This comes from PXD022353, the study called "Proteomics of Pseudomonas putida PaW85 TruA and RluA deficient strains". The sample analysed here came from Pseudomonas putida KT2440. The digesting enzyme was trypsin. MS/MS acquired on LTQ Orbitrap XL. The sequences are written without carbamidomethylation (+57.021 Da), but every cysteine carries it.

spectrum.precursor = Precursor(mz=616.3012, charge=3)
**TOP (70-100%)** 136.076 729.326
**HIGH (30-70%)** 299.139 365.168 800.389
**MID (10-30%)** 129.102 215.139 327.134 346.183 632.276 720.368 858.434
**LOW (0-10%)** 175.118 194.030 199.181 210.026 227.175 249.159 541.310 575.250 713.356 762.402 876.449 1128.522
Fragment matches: imm Y at 136.08 | y7 at 729.33 | y7++ at 365.17 | y6 at 632.28 | a2 at 215.14 | y3 at 346.18 | b8-H2O at 858.43 | y1 at 175.12 | b8 at 876.45 | y5 at 575.25
Peptide: ELDGKIYGIEPGNDGNR [0.90]
PTMs: none
Error: -2.1 ppm
Cleavages seen: 6 of 16
From protein: Choline / betaine / carnitine ABC transporter-substrate binding protein (cbcX, Q88R38)
Position in protein: 139-155
Organism: Pseudomonas putida
Observed mass: 1845.882 Da